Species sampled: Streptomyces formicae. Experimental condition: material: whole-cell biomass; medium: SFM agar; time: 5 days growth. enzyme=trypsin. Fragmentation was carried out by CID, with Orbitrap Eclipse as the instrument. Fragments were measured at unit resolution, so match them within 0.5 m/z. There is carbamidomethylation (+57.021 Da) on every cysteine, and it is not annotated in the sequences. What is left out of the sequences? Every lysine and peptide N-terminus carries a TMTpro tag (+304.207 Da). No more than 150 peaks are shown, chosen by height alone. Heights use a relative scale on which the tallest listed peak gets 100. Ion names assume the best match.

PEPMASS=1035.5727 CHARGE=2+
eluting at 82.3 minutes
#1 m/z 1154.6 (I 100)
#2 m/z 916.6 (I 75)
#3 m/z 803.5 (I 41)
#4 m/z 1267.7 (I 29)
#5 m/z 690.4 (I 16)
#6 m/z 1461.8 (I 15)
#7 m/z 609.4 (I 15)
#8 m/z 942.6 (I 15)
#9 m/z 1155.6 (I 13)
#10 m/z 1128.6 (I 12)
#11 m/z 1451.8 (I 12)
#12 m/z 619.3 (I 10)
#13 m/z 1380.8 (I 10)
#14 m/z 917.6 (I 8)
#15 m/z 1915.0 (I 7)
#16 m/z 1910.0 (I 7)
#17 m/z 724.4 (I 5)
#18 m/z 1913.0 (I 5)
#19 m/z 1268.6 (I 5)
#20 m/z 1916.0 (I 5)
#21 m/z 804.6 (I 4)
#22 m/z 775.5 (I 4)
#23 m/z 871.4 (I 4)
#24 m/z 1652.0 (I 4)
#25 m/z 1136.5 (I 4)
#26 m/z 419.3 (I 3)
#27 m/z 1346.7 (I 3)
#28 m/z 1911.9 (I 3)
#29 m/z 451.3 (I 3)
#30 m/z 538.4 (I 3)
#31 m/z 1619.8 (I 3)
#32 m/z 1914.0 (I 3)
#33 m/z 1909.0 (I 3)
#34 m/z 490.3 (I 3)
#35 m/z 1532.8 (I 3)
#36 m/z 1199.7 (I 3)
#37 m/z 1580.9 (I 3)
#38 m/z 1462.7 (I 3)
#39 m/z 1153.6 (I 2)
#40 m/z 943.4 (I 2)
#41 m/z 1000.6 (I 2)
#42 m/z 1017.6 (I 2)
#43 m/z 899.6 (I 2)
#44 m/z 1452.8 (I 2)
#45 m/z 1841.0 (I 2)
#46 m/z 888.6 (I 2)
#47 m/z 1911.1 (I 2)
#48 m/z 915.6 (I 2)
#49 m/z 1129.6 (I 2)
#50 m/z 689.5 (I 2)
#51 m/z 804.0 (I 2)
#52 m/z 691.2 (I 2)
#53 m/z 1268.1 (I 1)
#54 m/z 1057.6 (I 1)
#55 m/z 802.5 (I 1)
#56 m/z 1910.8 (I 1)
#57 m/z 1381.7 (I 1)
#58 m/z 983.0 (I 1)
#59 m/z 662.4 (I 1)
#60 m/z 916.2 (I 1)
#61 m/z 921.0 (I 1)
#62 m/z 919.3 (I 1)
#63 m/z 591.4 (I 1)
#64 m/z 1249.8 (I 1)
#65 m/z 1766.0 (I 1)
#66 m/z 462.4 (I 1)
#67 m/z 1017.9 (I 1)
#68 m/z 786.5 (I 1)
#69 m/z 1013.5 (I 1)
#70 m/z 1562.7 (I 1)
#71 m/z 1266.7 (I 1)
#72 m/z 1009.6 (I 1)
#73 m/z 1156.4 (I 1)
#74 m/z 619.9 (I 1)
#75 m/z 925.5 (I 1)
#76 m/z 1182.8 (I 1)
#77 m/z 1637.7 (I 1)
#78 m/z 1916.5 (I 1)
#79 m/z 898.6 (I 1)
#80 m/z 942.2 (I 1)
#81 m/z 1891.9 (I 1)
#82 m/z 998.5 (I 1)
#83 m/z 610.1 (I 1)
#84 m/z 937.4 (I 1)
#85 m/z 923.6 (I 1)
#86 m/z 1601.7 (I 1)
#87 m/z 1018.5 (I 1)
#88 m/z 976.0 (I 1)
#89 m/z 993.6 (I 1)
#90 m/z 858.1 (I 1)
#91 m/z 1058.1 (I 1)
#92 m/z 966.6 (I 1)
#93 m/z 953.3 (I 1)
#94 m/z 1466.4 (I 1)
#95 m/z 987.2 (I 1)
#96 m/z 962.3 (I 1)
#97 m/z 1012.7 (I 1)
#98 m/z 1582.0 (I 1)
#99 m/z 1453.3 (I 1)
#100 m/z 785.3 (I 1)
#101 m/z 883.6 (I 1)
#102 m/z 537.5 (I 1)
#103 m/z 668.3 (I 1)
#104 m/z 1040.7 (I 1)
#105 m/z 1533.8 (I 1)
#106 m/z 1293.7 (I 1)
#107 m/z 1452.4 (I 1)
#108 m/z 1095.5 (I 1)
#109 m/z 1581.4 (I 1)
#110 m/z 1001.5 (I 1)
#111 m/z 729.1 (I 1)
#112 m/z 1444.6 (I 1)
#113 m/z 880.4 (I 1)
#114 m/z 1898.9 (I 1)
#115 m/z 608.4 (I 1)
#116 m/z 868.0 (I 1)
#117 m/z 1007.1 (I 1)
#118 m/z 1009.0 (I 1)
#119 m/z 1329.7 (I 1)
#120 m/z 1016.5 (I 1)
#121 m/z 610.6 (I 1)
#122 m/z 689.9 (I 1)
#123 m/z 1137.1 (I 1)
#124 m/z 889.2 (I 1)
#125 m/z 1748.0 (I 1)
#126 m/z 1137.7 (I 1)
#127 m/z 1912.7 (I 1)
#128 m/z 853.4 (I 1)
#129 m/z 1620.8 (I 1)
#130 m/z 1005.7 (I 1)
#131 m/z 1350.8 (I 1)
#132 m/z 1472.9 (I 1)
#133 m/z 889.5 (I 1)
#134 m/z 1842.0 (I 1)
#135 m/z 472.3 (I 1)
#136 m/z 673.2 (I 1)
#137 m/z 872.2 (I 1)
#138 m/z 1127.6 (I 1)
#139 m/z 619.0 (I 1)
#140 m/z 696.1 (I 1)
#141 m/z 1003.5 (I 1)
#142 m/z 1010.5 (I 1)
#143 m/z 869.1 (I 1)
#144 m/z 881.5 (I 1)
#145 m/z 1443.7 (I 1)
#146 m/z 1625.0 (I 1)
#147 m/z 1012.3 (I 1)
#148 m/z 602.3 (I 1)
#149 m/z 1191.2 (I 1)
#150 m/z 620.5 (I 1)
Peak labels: 1154.6 y8, 916.6 b6, 803.5 b5, 1267.7 y9, 690.4 b4, 1461.8 b11, 609.4 y3, 942.6 y6, 1155.6 y8 iso1, 1128.6 b8, 1451.8 y11, 619.3 b3, 1380.8 y10, 917.6 b6 iso1, 724.4 y4, 775.5 a5, 871.4 y5, 1652.0 y13, 1136.5 y8-H2O, 419.3 b1, 1346.7 b10, 451.3 y1, 538.4 y2, 1619.8 b13, 490.3 b2, 1532.8 b12, 1199.7 b9, 1580.9 y12, 1462.7 b11 iso1, 943.4 y6 iso1, 899.6 b6-NH3, 1129.6 b8 iso1, 691.2 b4 iso1, 1381.7 y10 iso1, 1533.8 b12 iso1, 1620.8 b13 iso1
Putative peptide: NAEAIIPDAFDASK
Certainty: near certain
Not ruled out: n/a
Modified residues: only the fixed ones; Calculated monoisotopic mass: 2069.1290 Da; Share of listed intensity explained: 78%; Organism: Streptomyces formicae; Measured neutral mass: 2069.131 Da; Order not fixed by the main ion series: P7-D8